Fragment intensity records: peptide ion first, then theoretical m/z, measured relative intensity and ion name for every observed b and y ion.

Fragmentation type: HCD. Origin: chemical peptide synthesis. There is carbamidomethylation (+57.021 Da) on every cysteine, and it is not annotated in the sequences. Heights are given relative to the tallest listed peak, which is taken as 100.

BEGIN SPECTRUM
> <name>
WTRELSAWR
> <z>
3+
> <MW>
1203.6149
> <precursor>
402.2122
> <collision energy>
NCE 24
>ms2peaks
175.1190:4 y1+
216.6213:1 y3++
260.1373:3 y4++
361.1983:12 y2+
387.2007:7 b6++
432.2354:15 y3+
459.2512:10 y7++
509.7751:100 y8++
519.2674:26 y4+
573.2780:2 b4+
632.3515:1 y5+
686.3621:2 b5+
END SPECTRUM

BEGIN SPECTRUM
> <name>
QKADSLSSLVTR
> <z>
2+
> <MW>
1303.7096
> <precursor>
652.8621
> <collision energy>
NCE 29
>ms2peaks
175.1190:6 y1+
257.1608:6 b2+
276.1666:12 y2+
328.1979:12 b3+
375.2350:10 y3+
443.2249:4 b4+
488.3191:5 y4+
575.3511:16 y5+
588.8328:23 y11++
643.3409:3 b6+
662.3832:56 y6+
775.4672:24 y7+
862.4993:42 y8+
977.5262:35 y9+
1029.5575:1 b10+
1048.5634:100 y10+
END SPECTRUM

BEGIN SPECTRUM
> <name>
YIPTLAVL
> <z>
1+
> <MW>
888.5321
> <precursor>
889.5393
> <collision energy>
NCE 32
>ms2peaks
231.1703:21 y2+
277.1547:41 b2+
415.2915:6 y4+
475.2551:51 b4+
588.3392:23 b5+
613.3920:100 y6+
659.3763:39 b6+
758.4447:14 b7+
END SPECTRUM

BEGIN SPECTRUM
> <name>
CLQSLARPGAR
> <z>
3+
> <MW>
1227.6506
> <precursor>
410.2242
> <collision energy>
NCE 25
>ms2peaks
175.1190:2 y1+
274.1220:7 b2+
278.6693:1 y5++
314.1879:4 y6++
370.7299:5 y7++
400.2303:4 y4+
402.1806:2 b3+
414.2459:34 y8++
478.2752:100 y9++
527.7767:2 b10++
534.8173:19 y10++
END SPECTRUM

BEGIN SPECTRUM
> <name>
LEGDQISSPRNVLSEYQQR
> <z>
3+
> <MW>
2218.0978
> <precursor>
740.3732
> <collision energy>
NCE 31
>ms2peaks
175.1190:4 y1+
243.1339:30 b2+
300.1554:5 b3+
415.1823:4 b4+
431.2361:2 y3+
543.2409:5 b5+
594.2994:8 y4+
656.3250:2 b6+
695.3653:13 y11++
723.3420:3 y5+
738.8813:17 y12++
782.3973:77 y13++
810.3741:14 y6+
838.9394:36 y14++
894.9418:10 b16++
902.9686:38 y15++
923.4581:7 y7+
960.4821:10 y16++
988.9929:100 y17++
1053.5142:27 y18++
1136.5695:1 y9+
END SPECTRUM

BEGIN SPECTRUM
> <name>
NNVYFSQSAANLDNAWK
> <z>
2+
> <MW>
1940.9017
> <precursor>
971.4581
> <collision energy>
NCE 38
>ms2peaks
147.1128:6 y1+
229.0931:100 b2+
328.1616:55 b3+
333.1921:14 y2+
404.2292:5 y3+
491.2249:1 b4+
518.2722:13 y4+
633.2991:7 y5+
746.3832:6 y6+
860.4261:7 y7+
931.4632:5 y8+
1002.5003:4 y9+
1089.5323:6 y10+
1304.6229:4 y12+
END SPECTRUM

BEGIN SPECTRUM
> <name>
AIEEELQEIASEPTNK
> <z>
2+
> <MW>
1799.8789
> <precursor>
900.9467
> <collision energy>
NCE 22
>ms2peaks
147.1128:9 y1+
185.1284:9 b2+
261.1557:5 y2+
314.1711:6 b3+
443.2137:8 b4+
459.2562:100 y4+
572.2562:22 b5+
588.2988:16 y5+
675.3308:39 y6+
685.3403:22 b6+
746.3679:50 y7+
808.8861:8 y14++
813.3989:15 b7+
859.4520:24 y8+
942.4415:26 b8+
988.4946:26 y9+
1055.5255:25 b9+
1116.5531:28 y10+
1126.5626:26 b10+
1213.5947:17 b11+
1229.6372:15 y11+
1342.6372:17 b12+
1358.6798:9 y12+
1487.7224:7 y13+
1616.7650:5 y14+
END SPECTRUM

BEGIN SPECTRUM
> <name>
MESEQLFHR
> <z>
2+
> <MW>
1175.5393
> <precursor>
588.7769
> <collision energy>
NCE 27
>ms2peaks
175.1190:56 y1+
261.0904:42 b2+
312.1779:17 y2+
348.1224:14 b3+
458.7354:45 y7++
459.2463:52 y3+
523.2567:44 y8++
572.3303:18 y4+
700.3889:24 y5+
829.4315:12 y6+
916.4636:100 y7+
1045.5061:20 y8+
END SPECTRUM

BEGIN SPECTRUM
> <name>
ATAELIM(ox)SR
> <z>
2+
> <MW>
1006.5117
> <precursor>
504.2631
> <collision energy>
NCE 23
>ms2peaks
173.0921:54 b2+
175.1190:11 y1+
262.1510:14 y2+
318.1809:6 y5++
373.1718:31 b4+
409.1864:40 y3+
418.2207:40 y7++
468.7446:26 y8++
486.2558:31 b5+
522.2704:97 y4+
599.3399:9 b6+
635.3545:86 y5+
746.3753:6 b7+
764.3971:66 y6+
835.4342:100 y7+
END SPECTRUM

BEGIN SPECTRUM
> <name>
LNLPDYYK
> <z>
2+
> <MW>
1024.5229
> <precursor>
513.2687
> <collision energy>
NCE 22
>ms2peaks
147.1128:4 y1+
228.1343:86 b2+
310.1761:4 y2+
341.2183:29 b3+
343.1632:3 y5++
399.7053:6 y6++
473.2395:5 y3+
588.2664:6 y4+
685.3192:100 y5+
798.4033:48 y6+
879.4247:1 b7+
912.4462:16 y7+
END SPECTRUM

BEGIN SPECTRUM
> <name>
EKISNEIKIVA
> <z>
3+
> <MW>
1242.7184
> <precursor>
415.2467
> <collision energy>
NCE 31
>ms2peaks
189.1234:89 y2+
258.1448:72 b2+
371.2289:96 b3+
430.3024:24 y4+
458.2609:37 b4+
471.7664:39 b8++
528.3084:30 b9++
572.3038:100 b5+
814.4305:43 b7+
873.5040:20 y8+
942.5255:56 b8+
END SPECTRUM

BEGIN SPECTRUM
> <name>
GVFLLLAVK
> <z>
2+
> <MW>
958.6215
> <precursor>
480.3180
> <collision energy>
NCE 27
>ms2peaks
147.1128:12 y1+
157.0972:25 b2+
246.1812:13 y2+
304.1656:19 b3+
317.2183:22 y3+
402.2731:18 y7++
417.2496:10 b4+
430.3024:23 y4+
530.3337:5 b5+
543.3865:55 y5+
656.4705:34 y6+
803.5389:100 y7+
END SPECTRUM

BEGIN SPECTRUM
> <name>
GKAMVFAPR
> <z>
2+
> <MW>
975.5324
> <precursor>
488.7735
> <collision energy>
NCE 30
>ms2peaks
175.1190:7 y1+
186.1237:38 b2+
257.1608:14 b3+
272.1717:6 y2+
343.2088:10 y3+
388.2013:8 b4+
460.2628:5 y8++
487.2697:4 b5+
490.2773:44 y4+
589.3456:39 y5+
720.3862:52 y6+
791.4233:100 y7+
802.4280:2 b8+
END SPECTRUM